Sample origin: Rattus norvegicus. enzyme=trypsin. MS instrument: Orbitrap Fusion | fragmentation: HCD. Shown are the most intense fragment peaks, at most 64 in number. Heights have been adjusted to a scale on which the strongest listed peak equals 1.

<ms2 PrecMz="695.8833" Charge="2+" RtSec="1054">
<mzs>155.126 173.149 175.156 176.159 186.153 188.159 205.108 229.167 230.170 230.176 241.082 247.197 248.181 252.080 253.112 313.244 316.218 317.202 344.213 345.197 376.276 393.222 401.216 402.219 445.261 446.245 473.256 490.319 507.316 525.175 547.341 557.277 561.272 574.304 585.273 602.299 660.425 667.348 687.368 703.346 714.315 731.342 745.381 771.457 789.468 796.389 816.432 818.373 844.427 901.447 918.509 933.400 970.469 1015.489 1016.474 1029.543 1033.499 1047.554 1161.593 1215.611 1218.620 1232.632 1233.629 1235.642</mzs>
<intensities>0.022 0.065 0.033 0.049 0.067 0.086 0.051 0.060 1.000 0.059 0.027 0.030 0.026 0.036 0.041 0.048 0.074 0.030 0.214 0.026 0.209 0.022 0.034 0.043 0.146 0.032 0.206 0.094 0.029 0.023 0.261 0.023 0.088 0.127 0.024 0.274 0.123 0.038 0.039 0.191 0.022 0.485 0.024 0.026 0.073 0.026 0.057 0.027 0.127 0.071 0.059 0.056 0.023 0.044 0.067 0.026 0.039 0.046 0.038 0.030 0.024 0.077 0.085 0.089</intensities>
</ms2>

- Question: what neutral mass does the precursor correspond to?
  1389.752 Da, found by subtracting 1.00728 from the m/z and multiplying the difference by 2.

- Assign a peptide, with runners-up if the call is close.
  [TMT6plex]-NEEEIGNK[TMT6plex]
Assignment confidence: 99%
Close rivals: none

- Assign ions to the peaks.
  376.276: y1 +K[TMT6plex]
490.319: y2 +N
547.341: y3 +G
660.425: y4 +I
789.468: y5 +E
918.509: y6 +E
1047.554: y7 +E
344.213: b1 +[TMT6plex]-N
473.256: b2 +E
602.299: b3 +E
731.342: b4 +E
844.427: b5 +I
901.447: b6 +G
1015.489: b7 +N
771.457: y5-H2O
1029.543: y7-H2O
585.273: b3-NH3
714.315: b4-NH3
316.218: a1
445.261: a2
574.304: a3
703.346: a4
816.432: a5
687.368: precursor-NH3^2
230.170: tag ion

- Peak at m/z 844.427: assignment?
  Ion b5 is the peak at m/z 844.427: the first 5 residues (NEEEI), charge 1+.

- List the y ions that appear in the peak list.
  y1, y2, y3, y4, y5, y6 and y7.

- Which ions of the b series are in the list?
  b1, b2, b3, b4, b5, b6 and b7.

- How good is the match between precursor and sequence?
  Taking 695.8826 as the calculated m/z, the error equals +1.1 ppm.